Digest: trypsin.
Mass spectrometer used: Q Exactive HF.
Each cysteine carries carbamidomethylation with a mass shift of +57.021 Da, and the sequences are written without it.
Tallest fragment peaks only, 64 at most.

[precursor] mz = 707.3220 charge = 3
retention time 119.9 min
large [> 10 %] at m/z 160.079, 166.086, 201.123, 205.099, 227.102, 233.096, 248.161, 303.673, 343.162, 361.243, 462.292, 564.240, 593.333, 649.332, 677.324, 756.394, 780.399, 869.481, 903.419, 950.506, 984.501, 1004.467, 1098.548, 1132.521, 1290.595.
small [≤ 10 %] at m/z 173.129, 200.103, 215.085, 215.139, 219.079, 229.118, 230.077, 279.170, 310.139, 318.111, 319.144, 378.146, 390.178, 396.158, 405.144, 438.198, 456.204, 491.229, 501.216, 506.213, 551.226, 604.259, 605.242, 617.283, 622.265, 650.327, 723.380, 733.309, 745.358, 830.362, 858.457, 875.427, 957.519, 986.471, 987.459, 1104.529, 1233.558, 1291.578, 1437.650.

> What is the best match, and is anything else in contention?
RDYELPETQTGFSMADLF 99%

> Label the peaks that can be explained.
166.086	y1
279.170	y2
318.111	internal-MAD
405.144	internal-SMAD
564.240	b4
617.283	b10 2+
649.332	a5
677.324	b5
875.427	a7
903.419	b7
1004.467	b8
1104.529	a9
1132.521	b9
1233.558	b10
1290.595	b11
1437.650	b12

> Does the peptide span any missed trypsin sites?
Cleavage did not occur after R1; the total is 1.